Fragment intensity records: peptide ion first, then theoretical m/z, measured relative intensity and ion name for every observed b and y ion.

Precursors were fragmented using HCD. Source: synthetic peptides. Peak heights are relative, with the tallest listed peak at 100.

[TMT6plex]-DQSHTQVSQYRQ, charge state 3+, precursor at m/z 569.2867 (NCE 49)
560.288 100 [b(3)]
345.197 94 [b(1)]
473.256 93 [b(2)]
390.704 30 [y(6)²⁺]
681.331 25 [y(5)]
399.701 21 [b(5)²⁺]
780.400 20 [y(6)]
349.177 17 [b(4)²⁺]
466.241 13 [y(3)]
147.076 10 [y(1)]
697.347 9 [b(4)]
303.178 7 [y(2)]
908.458 7 [y(7)]
1009.506 5 [y(8)]
463.730 4 [b(6)²⁺]
594.299 4 [y(4)]

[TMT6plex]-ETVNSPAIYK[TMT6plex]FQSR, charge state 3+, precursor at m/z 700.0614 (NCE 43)
460.260 100 [b(2)]
359.213 96 [b(1)]
673.372 68 [b(4)]
559.329 62 [b(3)]
175.119 55 [y(1)]
760.404 49 [b(5)]
537.278 24 [y(4)]
928.494 21 [b(7)]
262.151 20 [y(2)]
669.890 15 [y(9)²⁺]
390.210 14 [y(3)]
1057.599 14 [y(6)]
1338.773 13 [y(9)]
1041.578 9 [b(8)]
529.303 8 [y(6)²⁺]
894.536 7 [y(5)]
447.772 5 [y(5)²⁺]
585.845 5 [y(7)²⁺]
713.406 5 [y(10)²⁺]
770.428 5 [y(11)²⁺]
781.453 5 [b(10)²⁺]
1170.683 5 [y(7)]
857.457 4 [b(6)]
870.486 4 [y(13)²⁺]
1241.720 4 [y(8)]
1425.805 4 [y(10)]
1539.848 4 [y(11)]
621.364 3 [y(8)²⁺]
962.533 3 [b(13)²⁺]
1204.641 2 [b(9)]

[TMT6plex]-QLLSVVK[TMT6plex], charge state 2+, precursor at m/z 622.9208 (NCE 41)
358.229 100 [b(1)]
471.313 62 [b(2)]
376.276 59 [y(1)]
671.429 48 [b(4)]
475.344 42 [y(2)]
584.397 41 [b(3)]
661.445 39 [y(4)]
774.529 23 [y(5)]
887.613 19 [y(6)]
770.497 18 [b(5)]
574.413 16 [y(3)]
869.566 12 [b(6)]

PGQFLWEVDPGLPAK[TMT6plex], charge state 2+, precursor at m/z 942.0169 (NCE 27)
811.524 100 [y(6)]
544.366 63 [y(3)]
926.551 33 [y(7)]
283.140 24 [b(3)]
543.293 24 [b(5)]
1072.510 23 [b(9)]
430.208 21 [b(4)]
858.414 16 [b(7)]
729.372 15 [b(6)]
957.483 15 [b(8)]
1025.619 14 [y(8)]
1154.662 14 [y(9)]
1340.741 13 [y(10)]
376.276 11 [y(1)]
714.471 5 [y(5)]
657.450 4 [y(4)]
1339.668 3 [b(12)]
1453.825 2 [y(11)]
447.313 1 [y(2)]